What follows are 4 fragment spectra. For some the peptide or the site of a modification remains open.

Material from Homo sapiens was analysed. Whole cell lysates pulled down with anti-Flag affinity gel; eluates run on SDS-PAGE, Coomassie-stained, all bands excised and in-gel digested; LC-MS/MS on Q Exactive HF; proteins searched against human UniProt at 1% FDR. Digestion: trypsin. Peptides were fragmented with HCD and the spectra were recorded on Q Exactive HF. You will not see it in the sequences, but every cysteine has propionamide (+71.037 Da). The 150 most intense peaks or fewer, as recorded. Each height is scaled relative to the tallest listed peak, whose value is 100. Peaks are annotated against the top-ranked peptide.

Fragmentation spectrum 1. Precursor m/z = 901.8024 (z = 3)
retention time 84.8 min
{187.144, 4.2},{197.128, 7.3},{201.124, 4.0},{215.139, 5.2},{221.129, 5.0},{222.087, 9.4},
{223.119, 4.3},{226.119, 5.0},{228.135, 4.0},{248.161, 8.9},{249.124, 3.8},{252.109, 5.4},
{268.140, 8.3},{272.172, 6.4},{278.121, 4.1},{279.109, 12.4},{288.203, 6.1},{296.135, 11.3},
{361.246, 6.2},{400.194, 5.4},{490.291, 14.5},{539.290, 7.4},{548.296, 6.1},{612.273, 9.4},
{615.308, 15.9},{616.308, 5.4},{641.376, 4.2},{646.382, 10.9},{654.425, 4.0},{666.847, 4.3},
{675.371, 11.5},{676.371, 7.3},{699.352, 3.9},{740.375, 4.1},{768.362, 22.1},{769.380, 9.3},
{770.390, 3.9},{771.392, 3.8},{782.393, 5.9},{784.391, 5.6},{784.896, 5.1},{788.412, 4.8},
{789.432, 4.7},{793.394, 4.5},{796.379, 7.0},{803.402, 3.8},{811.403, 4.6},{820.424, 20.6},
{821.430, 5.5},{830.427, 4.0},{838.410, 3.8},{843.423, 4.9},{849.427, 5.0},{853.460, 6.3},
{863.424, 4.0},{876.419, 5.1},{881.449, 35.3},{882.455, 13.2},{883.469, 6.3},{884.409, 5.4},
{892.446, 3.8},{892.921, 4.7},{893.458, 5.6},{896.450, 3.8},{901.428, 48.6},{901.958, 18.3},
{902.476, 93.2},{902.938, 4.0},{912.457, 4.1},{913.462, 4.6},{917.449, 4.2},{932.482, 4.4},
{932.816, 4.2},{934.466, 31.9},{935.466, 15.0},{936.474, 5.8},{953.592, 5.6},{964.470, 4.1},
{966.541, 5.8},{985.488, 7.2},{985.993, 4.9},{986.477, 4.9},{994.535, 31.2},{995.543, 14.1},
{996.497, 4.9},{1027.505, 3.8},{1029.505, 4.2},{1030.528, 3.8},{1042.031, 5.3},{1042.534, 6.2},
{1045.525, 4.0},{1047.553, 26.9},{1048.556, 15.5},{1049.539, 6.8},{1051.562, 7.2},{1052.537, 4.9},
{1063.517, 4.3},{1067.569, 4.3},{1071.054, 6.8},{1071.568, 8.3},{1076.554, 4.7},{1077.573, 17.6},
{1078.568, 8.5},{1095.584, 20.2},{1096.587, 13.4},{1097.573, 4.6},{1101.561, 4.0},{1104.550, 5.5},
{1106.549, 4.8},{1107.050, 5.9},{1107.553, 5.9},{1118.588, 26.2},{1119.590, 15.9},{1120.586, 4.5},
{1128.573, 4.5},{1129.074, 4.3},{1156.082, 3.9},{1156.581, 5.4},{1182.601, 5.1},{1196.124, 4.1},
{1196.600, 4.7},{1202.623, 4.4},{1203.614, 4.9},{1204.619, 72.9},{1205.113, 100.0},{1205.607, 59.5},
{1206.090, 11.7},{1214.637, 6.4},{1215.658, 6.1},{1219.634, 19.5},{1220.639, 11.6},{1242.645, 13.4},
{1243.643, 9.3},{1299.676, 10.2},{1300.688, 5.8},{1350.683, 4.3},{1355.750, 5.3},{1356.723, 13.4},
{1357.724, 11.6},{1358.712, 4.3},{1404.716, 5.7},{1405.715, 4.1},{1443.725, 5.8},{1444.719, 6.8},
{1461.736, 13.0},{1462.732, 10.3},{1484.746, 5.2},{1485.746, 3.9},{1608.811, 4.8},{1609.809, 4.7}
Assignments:
* 881.449 = b8
* 934.466 = y8
* 994.535 = b9
* 1047.553 = y9
* 1118.588 = y10
* 768.362 = b7
* 820.424 = y7
* 1095.584 = b10
* 1219.634 = y11
* 1077.573 = b10-H2O
* 1119.590 = y10 M+1
* 1048.556 = y9 M+1
* 935.466 = y8 M+1
* 490.291 = y4
* 995.543 = b9 M+1
* 1242.645 = b11
* 1096.587 = b10 M+1
* 882.455 = b8 M+1
* 1461.736 = y14
* 1220.639 = y11 M+1
* 646.382 = y6
* 1462.732 = y14 M+1
* 1299.676 = b12
* 612.273 = b5
* 1243.643 = b11 M+1
* 248.161 = y2
* 1078.568 = b10-H2O M+1
* 539.290 = b10-H2O 2+
* 197.128 = LT-H2O internal
* 1444.719 = y14-NH3
* 853.460 = a8
* 361.246 = y3
* 548.296 = b10 2+
* 1300.688 = b12 M+1
* 966.541 = a9
* 1443.725 = y14-H2O
* 936.474 = y8 M+2
* 1404.716 = y13
* 784.391 = b15-H2O 2+
* 821.430 = y7 M+1
* 400.194 = b3
* 215.139 = LT internal
* 1484.746 = b14
* 784.896 = b15-H2O 2+ M+1
* 1608.811 = y15
* 1609.809 = y15 M+1
* 1120.586 = y10 M+2
* 793.394 = b15 2+
* 1202.623 = y11-NH3
* 917.449 = y8-NH3
* 187.144 = LT-CO internal
* 1029.505 = b19 2+
* 1405.715 = y13 M+1
* 863.424 = b8-H2O
* 228.135 = LN internal
* 1101.561 = y10-NH3
* 1485.746 = b14 M+1
* 1030.528 = y9-NH3
* 803.402 = y7-NH3
* 249.124 = b4 2+
Suggested sequence: NERPDGVLLTFGGQTALNCGVELTK (99%)

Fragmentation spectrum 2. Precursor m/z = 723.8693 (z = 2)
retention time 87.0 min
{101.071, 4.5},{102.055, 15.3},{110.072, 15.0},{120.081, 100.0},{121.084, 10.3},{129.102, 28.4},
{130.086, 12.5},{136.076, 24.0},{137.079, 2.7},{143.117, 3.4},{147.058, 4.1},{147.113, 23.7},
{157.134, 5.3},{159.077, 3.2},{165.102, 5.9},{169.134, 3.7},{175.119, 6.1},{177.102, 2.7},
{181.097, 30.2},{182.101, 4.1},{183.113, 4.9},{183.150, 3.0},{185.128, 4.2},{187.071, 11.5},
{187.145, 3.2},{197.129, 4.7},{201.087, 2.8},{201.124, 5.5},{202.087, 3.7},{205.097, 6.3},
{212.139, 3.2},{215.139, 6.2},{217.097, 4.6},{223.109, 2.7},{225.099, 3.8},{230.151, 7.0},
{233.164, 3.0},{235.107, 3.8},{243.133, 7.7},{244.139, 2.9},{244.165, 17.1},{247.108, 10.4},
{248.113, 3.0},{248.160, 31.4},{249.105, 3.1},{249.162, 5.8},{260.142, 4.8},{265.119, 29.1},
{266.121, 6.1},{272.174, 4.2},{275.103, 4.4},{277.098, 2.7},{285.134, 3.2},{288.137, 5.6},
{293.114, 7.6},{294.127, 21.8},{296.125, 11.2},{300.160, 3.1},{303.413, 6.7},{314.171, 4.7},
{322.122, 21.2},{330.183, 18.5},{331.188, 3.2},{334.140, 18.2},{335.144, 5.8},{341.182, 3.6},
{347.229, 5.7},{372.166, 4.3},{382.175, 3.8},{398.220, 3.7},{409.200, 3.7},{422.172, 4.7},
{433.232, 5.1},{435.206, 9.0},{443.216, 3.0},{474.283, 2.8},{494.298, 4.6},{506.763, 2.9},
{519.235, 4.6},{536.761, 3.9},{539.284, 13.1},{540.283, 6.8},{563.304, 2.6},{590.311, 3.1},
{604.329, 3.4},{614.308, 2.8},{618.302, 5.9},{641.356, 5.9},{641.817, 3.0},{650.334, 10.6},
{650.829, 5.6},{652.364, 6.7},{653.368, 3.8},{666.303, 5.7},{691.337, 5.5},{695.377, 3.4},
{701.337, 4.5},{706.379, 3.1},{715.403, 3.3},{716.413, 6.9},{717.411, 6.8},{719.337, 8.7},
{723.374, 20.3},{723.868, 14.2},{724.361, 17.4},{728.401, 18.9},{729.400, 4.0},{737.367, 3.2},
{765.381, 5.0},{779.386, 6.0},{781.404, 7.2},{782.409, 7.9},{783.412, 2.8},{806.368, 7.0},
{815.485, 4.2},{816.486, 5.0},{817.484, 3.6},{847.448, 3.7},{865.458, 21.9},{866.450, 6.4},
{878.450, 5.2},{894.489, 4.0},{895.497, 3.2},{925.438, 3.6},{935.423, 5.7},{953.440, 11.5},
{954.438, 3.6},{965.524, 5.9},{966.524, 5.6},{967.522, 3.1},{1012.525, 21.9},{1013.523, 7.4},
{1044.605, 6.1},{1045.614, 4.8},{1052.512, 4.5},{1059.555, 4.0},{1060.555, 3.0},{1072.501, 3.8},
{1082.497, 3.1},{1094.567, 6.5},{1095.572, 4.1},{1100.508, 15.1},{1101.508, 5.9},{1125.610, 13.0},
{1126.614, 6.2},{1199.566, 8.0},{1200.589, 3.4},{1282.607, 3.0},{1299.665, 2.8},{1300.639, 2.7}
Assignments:
* 120.081 = imm(F)
* 248.160 = y2
* 129.102 = y1-H2O
* 147.113 = y1
* 865.458 = y7
* 1012.525 = y8
* 294.127 = a2
* 322.122 = b2
* 728.401 = y6
* 1100.508 = b8
* 110.072 = imm(H)
* 723.868 = p 2+
* 1125.610 = y9
* 130.086 = y1-NH3
* 953.440 = b7
* 650.334 = y10 2+
* 121.084 = imm(F) M+1
* 435.206 = b3
* 719.337 = b5
* 1199.566 = b9
* 1013.523 = y8 M+1
* 230.151 = y2-H2O
* 806.368 = b6
* 1126.614 = y9 M+1
* 1101.508 = b8 M+1
* 249.162 = y2 M+1
* 347.229 = y3
* 935.423 = b7-H2O
* 288.137 = CL internal
* 201.124 = VT internal
* 691.337 = a5
* 433.232 = y7 2+
* 183.113 = VT-H2O internal
* 260.142 = CL-CO internal
* 494.298 = y4
* 217.097 = SF-H2O internal
* 519.235 = FHSF internal
* 372.166 = FHS internal
* 729.400 = y6 M+1
* 235.107 = SF internal
* 225.099 = HS internal
* 382.175 = SFF internal
* 398.220 = LFH internal
* 847.448 = y7-H2O
* 925.438 = a7
* 954.438 = b7 M+1
* 285.134 = FH internal
* 1082.497 = b8-H2O
* 1282.607 = b10-H2O
* 506.763 = y8 2+
* 1299.665 = y10
* 563.304 = y9 2+
Suggested sequence: FCLFHSFFVTK (99%)

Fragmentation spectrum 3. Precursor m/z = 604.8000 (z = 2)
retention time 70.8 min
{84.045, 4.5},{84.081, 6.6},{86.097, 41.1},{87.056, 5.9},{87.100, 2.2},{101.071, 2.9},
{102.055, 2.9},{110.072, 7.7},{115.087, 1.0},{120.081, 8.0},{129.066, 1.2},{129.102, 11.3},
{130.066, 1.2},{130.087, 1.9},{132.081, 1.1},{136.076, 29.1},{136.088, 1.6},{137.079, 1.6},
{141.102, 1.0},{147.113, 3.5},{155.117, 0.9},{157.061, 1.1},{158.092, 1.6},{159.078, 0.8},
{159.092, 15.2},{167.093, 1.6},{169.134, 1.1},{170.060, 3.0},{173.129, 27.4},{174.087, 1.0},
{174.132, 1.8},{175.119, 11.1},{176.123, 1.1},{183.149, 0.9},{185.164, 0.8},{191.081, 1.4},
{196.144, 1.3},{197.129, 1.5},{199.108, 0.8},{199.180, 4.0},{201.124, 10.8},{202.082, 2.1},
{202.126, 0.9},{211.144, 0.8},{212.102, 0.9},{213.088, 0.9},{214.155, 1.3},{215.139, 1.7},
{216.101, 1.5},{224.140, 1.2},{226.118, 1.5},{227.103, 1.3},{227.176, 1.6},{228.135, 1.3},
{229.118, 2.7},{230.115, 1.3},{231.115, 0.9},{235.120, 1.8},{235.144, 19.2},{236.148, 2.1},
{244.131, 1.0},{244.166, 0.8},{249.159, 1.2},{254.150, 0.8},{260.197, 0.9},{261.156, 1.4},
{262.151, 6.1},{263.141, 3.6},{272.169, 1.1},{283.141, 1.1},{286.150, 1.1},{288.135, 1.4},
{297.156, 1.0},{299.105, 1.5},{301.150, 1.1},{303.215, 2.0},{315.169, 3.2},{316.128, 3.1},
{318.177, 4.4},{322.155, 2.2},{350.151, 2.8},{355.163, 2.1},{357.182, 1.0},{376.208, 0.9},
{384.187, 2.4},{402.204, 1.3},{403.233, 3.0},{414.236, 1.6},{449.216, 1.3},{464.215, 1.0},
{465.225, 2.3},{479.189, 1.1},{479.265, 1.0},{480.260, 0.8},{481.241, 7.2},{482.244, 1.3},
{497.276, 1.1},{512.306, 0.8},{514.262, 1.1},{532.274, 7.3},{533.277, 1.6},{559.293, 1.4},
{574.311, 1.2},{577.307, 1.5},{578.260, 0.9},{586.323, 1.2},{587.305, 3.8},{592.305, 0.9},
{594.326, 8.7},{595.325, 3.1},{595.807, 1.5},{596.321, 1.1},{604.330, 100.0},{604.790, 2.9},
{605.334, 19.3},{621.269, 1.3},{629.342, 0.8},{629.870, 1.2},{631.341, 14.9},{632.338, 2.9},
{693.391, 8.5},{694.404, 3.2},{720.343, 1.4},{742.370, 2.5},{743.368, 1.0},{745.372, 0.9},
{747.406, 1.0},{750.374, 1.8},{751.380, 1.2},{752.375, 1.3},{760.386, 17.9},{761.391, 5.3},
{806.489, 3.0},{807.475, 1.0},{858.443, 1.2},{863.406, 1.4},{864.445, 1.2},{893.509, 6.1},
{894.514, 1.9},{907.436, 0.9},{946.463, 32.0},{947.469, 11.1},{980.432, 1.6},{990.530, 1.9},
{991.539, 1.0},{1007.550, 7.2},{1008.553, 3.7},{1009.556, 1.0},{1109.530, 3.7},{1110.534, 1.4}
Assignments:
* 946.463 = y7
* 136.076 = imm(Y)
* 235.144 = a2
* 760.386 = y6
* 159.092 = imm(W)
* 631.341 = y5
* 175.119 = y1
* 947.469 = y7 M+1
* 532.274 = y4
* 761.391 = y6 M+1
* 84.045 = imm(E-H2O)
* 1109.530 = y8
* 263.141 = b2
* 403.233 = y3
* 102.055 = imm(E)
* 742.370 = y6-H2O
* 465.225 = y7-NH3 2+
* 236.148 = a2 M+1
* 533.277 = y4 M+1
* 137.079 = imm(Y) M+1
* 158.092 = y1-NH3
* 595.807 = p-H2O 2+
* 1110.534 = y8 M+1
* 449.216 = b3
* 176.123 = y1 M+1
* 286.150 = y2-H2O
* 514.262 = y4-H2O
* 743.368 = y6-H2O M+1
* 578.260 = b4
Suggested sequence: VYWEVEVER (99%)

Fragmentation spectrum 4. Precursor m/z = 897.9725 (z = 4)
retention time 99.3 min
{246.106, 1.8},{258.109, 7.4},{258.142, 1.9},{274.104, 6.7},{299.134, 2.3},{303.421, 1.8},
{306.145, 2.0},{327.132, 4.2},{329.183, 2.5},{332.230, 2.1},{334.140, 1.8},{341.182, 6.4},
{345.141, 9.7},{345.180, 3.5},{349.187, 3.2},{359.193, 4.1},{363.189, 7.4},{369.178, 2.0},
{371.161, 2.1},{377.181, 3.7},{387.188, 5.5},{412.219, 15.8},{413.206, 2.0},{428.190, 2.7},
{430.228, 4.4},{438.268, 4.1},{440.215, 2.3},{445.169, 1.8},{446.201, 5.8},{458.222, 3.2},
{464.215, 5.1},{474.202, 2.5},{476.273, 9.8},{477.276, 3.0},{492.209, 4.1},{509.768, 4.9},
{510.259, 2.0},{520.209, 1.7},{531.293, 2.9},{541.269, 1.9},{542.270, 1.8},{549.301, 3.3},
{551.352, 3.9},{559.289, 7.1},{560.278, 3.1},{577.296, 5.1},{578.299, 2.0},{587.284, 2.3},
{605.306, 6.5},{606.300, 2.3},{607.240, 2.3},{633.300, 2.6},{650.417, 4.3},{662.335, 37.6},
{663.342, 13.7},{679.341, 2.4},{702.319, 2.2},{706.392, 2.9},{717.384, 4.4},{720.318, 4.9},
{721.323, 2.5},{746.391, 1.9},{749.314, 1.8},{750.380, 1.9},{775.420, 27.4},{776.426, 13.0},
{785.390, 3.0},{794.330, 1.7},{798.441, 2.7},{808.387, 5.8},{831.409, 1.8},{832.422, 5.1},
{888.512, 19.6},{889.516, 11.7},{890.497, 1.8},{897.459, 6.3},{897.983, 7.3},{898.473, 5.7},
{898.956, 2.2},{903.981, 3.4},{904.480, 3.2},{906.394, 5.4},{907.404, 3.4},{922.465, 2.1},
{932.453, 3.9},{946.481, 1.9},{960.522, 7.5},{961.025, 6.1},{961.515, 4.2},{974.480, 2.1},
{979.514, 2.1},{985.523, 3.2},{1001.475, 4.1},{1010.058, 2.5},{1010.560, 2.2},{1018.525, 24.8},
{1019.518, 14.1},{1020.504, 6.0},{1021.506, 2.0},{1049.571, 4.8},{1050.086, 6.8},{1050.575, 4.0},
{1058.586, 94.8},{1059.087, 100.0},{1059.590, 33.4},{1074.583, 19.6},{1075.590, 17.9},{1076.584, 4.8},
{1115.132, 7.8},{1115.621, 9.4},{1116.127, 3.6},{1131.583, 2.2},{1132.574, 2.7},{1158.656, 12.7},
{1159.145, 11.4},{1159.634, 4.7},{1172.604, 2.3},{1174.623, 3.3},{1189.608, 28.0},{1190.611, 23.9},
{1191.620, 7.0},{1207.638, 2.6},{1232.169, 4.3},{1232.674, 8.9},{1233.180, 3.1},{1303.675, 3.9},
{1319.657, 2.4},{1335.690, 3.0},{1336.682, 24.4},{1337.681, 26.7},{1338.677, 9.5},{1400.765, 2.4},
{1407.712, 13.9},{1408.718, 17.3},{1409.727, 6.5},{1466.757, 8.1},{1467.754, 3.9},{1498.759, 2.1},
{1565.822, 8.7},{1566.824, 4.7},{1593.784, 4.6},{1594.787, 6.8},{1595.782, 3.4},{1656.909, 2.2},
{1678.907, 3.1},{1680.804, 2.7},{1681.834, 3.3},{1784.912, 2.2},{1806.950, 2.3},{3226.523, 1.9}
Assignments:
* 1189.608 = b12-H2O
* 1018.525 = y9
* 1190.611 = b12-H2O M+1
* 1191.620 = b12-H2O M+2
* 808.387 = y7
* 509.768 = y9 2+
* 1303.675 = y22-H2O 2+
* 1335.690 = b13
* 1207.638 = b12
* 679.341 = y6
* 922.465 = b17-H2O 2+
* 1498.759 = b14
* 979.514 = b18-NH3 2+
* 831.409 = b15 2+
Suggested sequence: GEGILITSHGELQYYLSLLNQQLPIESQMVSK (60%)